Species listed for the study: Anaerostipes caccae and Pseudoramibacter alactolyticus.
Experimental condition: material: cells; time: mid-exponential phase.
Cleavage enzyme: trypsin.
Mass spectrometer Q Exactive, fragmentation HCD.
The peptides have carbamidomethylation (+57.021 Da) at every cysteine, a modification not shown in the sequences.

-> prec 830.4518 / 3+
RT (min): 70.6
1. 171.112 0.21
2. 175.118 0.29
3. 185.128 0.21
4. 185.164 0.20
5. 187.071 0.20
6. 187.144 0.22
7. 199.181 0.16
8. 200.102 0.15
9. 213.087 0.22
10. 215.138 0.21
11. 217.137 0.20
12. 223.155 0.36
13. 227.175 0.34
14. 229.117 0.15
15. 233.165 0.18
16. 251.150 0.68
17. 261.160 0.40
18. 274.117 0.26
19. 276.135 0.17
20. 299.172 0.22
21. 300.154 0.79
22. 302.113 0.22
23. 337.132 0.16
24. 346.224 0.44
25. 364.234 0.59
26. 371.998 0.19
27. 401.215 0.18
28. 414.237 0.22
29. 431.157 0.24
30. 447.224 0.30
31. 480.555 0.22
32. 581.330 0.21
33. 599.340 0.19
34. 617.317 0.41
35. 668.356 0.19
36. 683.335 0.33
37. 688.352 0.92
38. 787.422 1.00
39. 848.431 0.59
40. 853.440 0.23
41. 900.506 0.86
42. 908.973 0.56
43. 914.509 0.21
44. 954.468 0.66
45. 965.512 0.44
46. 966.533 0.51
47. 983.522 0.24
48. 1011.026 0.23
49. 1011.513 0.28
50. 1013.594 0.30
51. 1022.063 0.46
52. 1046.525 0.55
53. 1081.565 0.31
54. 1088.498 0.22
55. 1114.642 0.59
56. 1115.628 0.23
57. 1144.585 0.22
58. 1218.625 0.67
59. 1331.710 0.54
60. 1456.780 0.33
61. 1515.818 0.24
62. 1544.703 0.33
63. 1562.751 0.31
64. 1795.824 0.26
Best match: ADLFILETAAILHDIGIHQAEAK, probability 99%
Mods: none
Chemical formula: C113H181N29O34
Calculated mass: 2488.3326 Da
Mass error: +0.4 ppm
Share of listed intensity explained: 28%
Taxon: Pseudoramibacter alactolyticus
Residues whose order the peaks leave open: A1-D2, E7-A9, A10-I11, G16-I17, H18-K23
Ions assigned:
1. 171.112 0.21 "none"
2. 175.118 0.29 "none"
3. 185.128 0.21 "none"
4. 185.164 0.20 "none"
5. 187.071 0.20 "b2"
6. 187.144 0.22 "none"
7. 199.181 0.16 "none"
8. 200.102 0.15 "none"
9. 213.087 0.22 "none"
10. 215.138 0.21 "none"
11. 217.137 0.20 "none"
12. 223.155 0.36 "none"
13. 227.175 0.34 "none"
14. 229.117 0.15 "none"
15. 233.165 0.18 "none"
16. 251.150 0.68 "none"
17. 261.160 0.40 "none"
18. 274.117 0.26 "none"
19. 276.135 0.17 "none"
20. 299.172 0.22 "none"
21. 300.154 0.79 "b3"
22. 302.113 0.22 "none"
23. 337.132 0.16 "none"
24. 346.224 0.44 "none"
25. 364.234 0.59 "int(ILH)"
26. 371.998 0.19 "none"
27. 401.215 0.18 "none"
28. 414.237 0.22 "none"
29. 431.157 0.24 "none"
30. 447.224 0.30 "b4"
31. 480.555 0.22 "none"
32. 581.330 0.21 "none"
33. 599.340 0.19 "none"
34. 617.317 0.41 "none"
35. 668.356 0.19 "none"
36. 683.335 0.33 "y6"
37. 688.352 0.92 "none"
38. 787.422 1.00 "none"
39. 848.431 0.59 "none"
40. 853.440 0.23 "y8"
41. 900.506 0.86 "none"
42. 908.973 0.56 "y17 2+"
43. 914.509 0.21 "none"
44. 954.468 0.66 "none"
45. 965.512 0.44 "y18 2+"
46. 966.533 0.51 "y9"
47. 983.522 0.24 "none"
48. 1011.026 0.23 "none"
49. 1011.513 0.28 "none"
50. 1013.594 0.30 "none"
51. 1022.063 0.46 "y19 2+"
52. 1046.525 0.55 "none"
53. 1081.565 0.31 "y10"
54. 1088.498 0.22 "none"
55. 1114.642 0.59 "none"
56. 1115.628 0.23 "none"
57. 1144.585 0.22 "none"
58. 1218.625 0.67 "y11"
59. 1331.710 0.54 "y12"
60. 1456.780 0.33 "none"
61. 1515.818 0.24 "y14"
62. 1544.703 0.33 "none"
63. 1562.751 0.31 "none"
64. 1795.824 0.26 "none"